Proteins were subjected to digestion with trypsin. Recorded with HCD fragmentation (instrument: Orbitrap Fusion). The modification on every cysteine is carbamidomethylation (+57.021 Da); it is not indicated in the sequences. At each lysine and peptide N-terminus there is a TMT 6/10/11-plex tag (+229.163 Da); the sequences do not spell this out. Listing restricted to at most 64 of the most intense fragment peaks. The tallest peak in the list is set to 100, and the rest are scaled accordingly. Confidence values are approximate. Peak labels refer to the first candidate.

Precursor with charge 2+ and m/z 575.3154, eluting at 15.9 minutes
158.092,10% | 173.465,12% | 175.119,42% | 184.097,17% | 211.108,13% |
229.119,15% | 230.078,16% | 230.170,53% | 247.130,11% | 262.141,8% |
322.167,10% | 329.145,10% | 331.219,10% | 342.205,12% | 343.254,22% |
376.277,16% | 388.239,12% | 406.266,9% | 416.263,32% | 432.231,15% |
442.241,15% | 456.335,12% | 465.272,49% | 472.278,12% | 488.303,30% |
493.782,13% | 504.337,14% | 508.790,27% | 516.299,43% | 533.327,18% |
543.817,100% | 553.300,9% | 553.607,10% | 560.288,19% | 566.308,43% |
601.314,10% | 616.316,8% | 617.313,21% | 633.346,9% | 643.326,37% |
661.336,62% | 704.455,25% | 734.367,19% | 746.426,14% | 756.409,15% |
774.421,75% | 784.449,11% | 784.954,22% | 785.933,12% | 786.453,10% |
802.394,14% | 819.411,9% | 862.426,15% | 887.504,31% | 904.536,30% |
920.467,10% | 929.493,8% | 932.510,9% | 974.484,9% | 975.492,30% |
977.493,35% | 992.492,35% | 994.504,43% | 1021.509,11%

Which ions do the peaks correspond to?
y1 175.119 | y3 416.263 | y6 819.411 | b1 331.219 | b2 388.239 | b3 516.299 | b4 734.367 | b5 862.426 | y1-NH3 158.092 | y4-H2O 616.316 | a3 488.303 | precursor-H2O^2 566.308 | intact tag 230.170

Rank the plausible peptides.
TGQW(diox)QLR
Match probability: 90%
Runners-up: none

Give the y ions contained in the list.
y1, y3 and y6.

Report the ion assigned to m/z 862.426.
For m/z 862.426, the assignment is b5: the first 5 residues (TGQWQ), charge 1+.

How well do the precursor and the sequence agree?
Calculated m/z 575.3143 implies an error of +1.9 ppm.

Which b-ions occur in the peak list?
b1, b2, b3, b4 and b5.